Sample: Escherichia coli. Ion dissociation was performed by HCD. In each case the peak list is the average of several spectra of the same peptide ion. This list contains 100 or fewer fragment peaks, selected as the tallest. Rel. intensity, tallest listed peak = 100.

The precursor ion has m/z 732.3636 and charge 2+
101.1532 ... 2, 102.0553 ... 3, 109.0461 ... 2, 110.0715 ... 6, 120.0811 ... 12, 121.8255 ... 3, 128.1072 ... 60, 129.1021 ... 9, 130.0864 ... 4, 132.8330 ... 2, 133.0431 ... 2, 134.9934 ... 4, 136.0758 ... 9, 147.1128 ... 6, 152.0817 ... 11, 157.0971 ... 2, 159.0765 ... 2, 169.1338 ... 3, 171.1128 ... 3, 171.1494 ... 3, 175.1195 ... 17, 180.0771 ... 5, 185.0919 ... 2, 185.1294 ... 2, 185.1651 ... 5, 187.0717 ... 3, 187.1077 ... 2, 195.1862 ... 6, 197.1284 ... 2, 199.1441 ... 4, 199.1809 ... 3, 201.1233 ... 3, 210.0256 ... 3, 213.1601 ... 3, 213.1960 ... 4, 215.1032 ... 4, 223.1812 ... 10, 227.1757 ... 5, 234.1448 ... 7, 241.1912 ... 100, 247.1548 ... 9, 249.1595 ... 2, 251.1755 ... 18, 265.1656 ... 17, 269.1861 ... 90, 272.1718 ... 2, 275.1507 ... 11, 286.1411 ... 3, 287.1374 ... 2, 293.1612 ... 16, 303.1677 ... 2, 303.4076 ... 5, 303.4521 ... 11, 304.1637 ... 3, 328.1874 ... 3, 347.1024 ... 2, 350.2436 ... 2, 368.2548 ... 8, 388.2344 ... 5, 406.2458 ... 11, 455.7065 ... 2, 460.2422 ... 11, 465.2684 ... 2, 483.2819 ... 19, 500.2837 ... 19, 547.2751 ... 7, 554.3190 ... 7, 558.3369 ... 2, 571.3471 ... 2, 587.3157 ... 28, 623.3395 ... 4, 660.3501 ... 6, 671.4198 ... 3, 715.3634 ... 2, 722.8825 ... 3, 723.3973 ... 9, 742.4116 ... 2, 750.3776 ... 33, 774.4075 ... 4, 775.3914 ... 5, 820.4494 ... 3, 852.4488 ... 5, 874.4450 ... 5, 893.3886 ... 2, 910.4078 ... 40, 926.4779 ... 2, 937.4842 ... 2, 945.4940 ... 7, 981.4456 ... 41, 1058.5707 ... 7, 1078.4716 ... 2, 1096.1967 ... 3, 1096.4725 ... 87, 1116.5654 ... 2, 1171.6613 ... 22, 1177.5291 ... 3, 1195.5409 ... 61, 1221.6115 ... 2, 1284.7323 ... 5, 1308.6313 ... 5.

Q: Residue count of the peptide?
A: Residues: 12.

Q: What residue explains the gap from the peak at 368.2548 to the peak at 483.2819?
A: Gap: 115.0271 | Match: aspartate (D) | Residue mass: 115.0269

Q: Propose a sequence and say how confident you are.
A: [Acetyl]-LLVDAC[Carbamidomethyl]YSPVER (prob. 99%)

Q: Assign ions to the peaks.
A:
241.1912 a(2)
269.1861 b(2)
1096.4725 y(9)
1195.5409 y(10)
128.1072 a(1)
981.4456 y(8)
910.4078 y(7)
750.3776 y(6)
587.3157 y(5)
500.2837 y(4)
483.2819 b(4)
251.1755 b(2)-H2O
175.1195 y(1)
136.0758 imm. Y
368.2548 b(3)
554.3190 b(5)
1308.6313 y(11)
185.1651 internal LV-CO
215.1032 internal VD
304.1637 y(2)
213.1601 internal LV
1177.5291 y(10)-H2O
187.0717 internal DA
286.1411 internal VDA
102.0553 imm. E
328.1874 internal LVD
169.1338 internal PV-CO
133.0431 imm. C(cam)
347.1024 internal DAC[Carbamidomethyl]
159.0765 internal DA-CO
1078.4716 y(9)-H2O
893.3886 y(7)-NH3
187.1077 internal VD-CO
455.7065 y(7)++
350.2436 b(3)-H2O
197.1284 internal PV
465.2684 b(4)-H2O
157.0971 internal SP-CO
287.1374 y(2)-NH3
185.0919 internal SP